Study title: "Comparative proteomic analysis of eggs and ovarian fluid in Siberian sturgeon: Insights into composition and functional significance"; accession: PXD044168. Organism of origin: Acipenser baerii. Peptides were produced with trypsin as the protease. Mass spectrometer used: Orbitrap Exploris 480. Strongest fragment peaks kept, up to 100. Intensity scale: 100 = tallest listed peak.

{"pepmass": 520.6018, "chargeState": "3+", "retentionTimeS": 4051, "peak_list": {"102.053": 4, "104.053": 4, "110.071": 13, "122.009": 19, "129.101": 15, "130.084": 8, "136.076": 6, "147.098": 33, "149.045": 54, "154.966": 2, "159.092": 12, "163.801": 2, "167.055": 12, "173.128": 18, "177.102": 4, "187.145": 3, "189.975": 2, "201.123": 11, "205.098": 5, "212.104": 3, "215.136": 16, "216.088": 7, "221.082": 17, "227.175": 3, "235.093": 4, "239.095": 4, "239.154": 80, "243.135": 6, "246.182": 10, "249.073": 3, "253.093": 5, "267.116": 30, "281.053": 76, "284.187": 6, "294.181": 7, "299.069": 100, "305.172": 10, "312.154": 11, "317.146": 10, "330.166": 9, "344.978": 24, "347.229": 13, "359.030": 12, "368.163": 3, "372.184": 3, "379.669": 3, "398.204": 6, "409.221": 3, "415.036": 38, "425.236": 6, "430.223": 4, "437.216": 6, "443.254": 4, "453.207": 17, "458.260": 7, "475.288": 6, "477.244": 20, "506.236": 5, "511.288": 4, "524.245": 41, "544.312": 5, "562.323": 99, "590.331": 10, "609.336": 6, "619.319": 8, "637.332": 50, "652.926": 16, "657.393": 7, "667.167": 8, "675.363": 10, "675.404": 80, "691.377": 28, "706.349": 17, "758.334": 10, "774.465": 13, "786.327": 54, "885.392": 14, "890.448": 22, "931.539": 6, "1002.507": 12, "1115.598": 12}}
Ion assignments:
imm H 110.071
y1-18 129.101
y1-17 130.084
a2 173.128
b2 201.123
y2 246.182
int SQT 317.146
y3 347.229
int LHDA 437.216
b4 453.207
y4-17 458.260
y4 475.288
b5-18 506.236
b5 524.245
y5-18 544.312
y5 562.323
a6 609.336
b6-18 619.319
b6 637.332
y6-18 657.393
y6 675.404
a7 758.334
y7 774.465
b7 786.327
b8 885.392
Proposed peptide: SLHDALC[Methylthio]VLSQTVK
Confidence in the match: firm, 99%
Monoisotopic mass: 1558.7847 Da; Matched intensity: 39%; Bond coverage: 10 of 13; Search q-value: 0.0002; Precursor neutral mass: 1558.784 Da